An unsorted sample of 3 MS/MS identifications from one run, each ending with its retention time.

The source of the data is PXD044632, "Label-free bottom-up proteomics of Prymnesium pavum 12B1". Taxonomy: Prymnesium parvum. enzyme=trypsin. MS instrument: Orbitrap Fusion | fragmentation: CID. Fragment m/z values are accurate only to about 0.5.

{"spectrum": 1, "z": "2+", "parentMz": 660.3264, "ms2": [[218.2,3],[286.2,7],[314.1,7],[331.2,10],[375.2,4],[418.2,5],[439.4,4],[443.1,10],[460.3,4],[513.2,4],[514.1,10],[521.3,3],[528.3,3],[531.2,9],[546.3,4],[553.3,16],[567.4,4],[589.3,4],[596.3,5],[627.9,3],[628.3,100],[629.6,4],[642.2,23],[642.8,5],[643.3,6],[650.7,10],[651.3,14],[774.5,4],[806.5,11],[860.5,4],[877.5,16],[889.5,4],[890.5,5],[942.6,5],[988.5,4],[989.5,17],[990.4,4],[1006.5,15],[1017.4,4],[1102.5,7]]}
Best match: [+42.0106]-GDVEAM[+15.9949]KAEIAK, 99%
Fragment ions: 218.2 y2; 286.2 a3; 331.2 y3; 439.4 y8(2+); 443.1 b4; 460.3 y4; 513.2 y5-H2O; 514.1 b5; 531.2 y5; 553.3 y10(2+); 651.3 precursor-H2O(2+); 806.5 y7; 877.5 y8; 988.5 y9-H2O; 989.5 b9; 990.4 b9+i; 1006.5 y9; 1102.5 b10
Elution time: 41.4 minutes

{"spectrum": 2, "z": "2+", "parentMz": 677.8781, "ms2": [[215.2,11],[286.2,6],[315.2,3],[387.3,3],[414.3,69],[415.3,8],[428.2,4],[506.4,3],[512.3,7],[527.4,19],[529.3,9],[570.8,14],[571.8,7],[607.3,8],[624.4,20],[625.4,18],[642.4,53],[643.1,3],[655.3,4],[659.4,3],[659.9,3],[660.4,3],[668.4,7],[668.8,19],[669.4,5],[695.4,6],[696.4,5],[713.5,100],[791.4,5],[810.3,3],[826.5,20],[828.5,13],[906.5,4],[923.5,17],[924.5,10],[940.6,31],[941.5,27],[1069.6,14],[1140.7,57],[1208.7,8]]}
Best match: TIAENIADLPGLK, 99%
Fragment ions: 215.2 b2; 286.2 b3; 387.3 a4; 414.3 y4; 415.3 b4; 512.3 b5-NH3; 527.4 y5; 529.3 b5; 570.8 y11(2+); 624.4 b6-H2O; 642.4 y6; 668.8 precursor-H2O(2+); 713.5 y7; 810.3 b8-H2O; 826.5 y8; 828.5 b8; 923.5 b9-H2O; 940.6 y9; 1069.6 y10; 1140.7 y11; 1208.7 b12
Elution time: 91.4 minutes

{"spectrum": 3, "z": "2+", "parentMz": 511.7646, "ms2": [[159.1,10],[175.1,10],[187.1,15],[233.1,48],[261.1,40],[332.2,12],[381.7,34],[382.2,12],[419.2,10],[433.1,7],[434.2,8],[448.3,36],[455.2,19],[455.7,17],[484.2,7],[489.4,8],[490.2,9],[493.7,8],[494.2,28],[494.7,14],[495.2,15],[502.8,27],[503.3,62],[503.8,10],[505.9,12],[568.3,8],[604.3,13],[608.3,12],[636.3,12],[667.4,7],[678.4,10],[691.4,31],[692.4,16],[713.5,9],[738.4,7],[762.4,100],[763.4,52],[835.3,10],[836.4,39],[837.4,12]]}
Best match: LFASDDAKR, 99%
Fragment ions: 175.1 y1; 233.1 a2; 261.1 b2; 332.2 b3; 381.7 y7(2+); 419.2 b4; 455.2 y8(2+); 489.4 y4; 502.8 precursor-H2O(2+); 604.3 y5; 691.4 y6; 692.4 y6+i; 762.4 y7; 763.4 y7+i
Elution time: 21.7 minutes